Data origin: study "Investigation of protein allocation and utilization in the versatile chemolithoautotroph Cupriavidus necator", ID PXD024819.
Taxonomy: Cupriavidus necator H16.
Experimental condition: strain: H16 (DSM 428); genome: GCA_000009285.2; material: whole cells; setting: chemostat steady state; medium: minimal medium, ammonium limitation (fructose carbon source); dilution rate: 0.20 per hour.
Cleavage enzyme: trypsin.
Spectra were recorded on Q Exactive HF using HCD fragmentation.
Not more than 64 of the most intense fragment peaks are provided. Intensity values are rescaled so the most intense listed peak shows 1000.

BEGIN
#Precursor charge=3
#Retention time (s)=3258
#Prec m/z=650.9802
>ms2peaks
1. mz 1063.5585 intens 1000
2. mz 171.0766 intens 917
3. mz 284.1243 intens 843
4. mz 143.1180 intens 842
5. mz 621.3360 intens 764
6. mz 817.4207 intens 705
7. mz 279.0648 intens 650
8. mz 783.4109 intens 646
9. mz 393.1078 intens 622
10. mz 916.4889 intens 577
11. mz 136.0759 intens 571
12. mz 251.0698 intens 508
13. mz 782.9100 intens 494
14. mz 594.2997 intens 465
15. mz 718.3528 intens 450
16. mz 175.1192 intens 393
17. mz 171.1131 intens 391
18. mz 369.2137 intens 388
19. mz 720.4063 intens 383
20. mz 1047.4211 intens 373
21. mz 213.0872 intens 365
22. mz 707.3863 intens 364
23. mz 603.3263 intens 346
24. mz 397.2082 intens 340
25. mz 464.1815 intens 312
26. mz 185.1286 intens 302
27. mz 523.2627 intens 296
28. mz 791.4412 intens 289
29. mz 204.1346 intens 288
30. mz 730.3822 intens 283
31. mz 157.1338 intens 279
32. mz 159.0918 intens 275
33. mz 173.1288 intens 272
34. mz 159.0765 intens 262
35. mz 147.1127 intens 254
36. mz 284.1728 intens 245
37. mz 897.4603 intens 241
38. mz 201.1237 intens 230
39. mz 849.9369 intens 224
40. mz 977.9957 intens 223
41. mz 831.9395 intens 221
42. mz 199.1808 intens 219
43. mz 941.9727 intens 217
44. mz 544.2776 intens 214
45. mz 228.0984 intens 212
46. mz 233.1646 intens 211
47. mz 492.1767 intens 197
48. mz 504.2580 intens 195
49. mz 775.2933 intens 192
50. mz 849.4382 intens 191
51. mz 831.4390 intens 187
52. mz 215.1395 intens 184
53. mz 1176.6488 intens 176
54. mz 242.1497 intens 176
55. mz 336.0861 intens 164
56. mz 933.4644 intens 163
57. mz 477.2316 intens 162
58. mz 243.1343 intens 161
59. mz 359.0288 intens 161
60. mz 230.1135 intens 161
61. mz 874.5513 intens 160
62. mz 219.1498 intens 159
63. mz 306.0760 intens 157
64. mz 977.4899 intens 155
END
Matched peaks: y_1 (147.1127), y_2 (284.1728), y_4 (504.2580), y_5 (603.3263), y_6 (718.3528), y_7 (817.4207), y_8 (916.4889), y_9 (1063.5585), y_10 (1176.6488), y_13²⁺ (730.3822), b_2 (279.0648), b_3 (336.0861), b_4 (393.1078), b_5 (492.1767), b_8 (775.2933), a_2 (251.0698), a_5 (464.1815), internal-PDA (284.1243), internal-PDAI (397.2082), internal-PDAIF (544.2776), immonium Y (136.0759)
Proposed peptides:
1. DM[+31.9898]GGVPDAIFVVDVGYHK 0.85
PTMs: dioxidation on M2 | Chemical formula: C87H131N21O28S | Explained intensity: 40% | Cleavages seen: 13 of 17 | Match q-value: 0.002 | Protein: Small ribosomal subunit protein uS2 (rpsB, Q0KA16) | Organism: Cupriavidus necator | Precursor neutral mass: 1949.919 Da | Residues whose order the peaks leave open: D1-M2, P6-A8, G15-Y16